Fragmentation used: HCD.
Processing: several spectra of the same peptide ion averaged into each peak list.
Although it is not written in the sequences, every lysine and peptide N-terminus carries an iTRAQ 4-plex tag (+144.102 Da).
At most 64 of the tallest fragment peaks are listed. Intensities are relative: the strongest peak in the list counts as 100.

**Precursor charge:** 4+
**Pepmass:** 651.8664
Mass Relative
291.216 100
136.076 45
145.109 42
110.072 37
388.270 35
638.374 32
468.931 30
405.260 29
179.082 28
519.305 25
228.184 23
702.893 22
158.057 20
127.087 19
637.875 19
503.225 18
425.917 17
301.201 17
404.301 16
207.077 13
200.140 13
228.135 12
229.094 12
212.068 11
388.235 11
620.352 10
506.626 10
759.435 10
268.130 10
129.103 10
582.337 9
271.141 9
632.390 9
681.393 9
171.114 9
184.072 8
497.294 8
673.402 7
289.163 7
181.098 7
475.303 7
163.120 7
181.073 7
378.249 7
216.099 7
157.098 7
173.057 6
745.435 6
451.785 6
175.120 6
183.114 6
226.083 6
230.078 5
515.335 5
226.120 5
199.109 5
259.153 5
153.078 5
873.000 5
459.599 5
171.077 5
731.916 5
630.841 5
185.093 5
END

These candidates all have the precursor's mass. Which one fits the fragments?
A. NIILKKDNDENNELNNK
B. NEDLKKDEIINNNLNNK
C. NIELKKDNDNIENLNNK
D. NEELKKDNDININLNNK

Best fit: B

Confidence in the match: 99%
Explained peaks: y1 +K at 291.216, y2 +N at 405.260, y3 +N at 519.305, y4 +L at 632.390, b1 +N at 259.153, b3 +ED at 503.225, b7²⁺ at 638.374, b7³⁺ at 425.917, b8²⁺ +E at 702.893, b8³⁺ at 468.931, b9²⁺ +I at 759.435, b9³⁺ at 506.626, b11²⁺ +IN at 873.000, b11³⁺ at 582.337, b12³⁺ +N at 620.352, y2-NH3 at 388.235, tag ion at 145.109